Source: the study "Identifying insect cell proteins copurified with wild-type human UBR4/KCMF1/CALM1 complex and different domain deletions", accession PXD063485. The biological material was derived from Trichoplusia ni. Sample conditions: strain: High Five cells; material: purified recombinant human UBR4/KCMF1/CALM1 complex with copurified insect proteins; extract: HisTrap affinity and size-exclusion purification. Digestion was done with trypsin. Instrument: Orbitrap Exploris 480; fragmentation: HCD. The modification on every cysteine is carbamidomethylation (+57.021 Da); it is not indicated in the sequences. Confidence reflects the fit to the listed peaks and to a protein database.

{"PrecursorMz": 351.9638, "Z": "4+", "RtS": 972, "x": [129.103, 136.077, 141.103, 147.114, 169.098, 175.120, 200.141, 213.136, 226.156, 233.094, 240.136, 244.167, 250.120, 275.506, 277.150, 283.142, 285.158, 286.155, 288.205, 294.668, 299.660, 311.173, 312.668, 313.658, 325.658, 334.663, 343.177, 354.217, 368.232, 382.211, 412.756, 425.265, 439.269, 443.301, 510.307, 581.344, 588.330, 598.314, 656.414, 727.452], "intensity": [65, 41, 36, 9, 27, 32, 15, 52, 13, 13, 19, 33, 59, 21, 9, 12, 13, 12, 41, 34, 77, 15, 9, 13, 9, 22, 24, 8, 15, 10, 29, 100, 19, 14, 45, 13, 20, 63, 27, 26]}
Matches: {"AAKPAAAPAGGVAKPK": 0.99}
Modified residues: none
Molecular formula: C63H109N19O17
Matched intensity: 36%
Cleavages seen: 9 of 15
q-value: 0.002
Protein's organism: Trichoplusia ni
Residues whose order the peaks leave open: A1-P4, G10-V12, A13-K14
What each peak is: 147.11 = y1, 244.17 = y2, 443.30 = y4, 656.41 = y7, 727.45 = y8, 412.76 = y9(2+), 275.51 = y9(3+), 368.23 = b4, 439.27 = b5, 510.31 = b6, 581.34 = b7, 129.10 = y1-H2O, 226.16 = y2-H2O, 240.14 = PAA internal, 283.14 = PAGG internal, 285.16 = AGGV internal, 311.17 = PAAA internal, 382.21 = PAGGV internal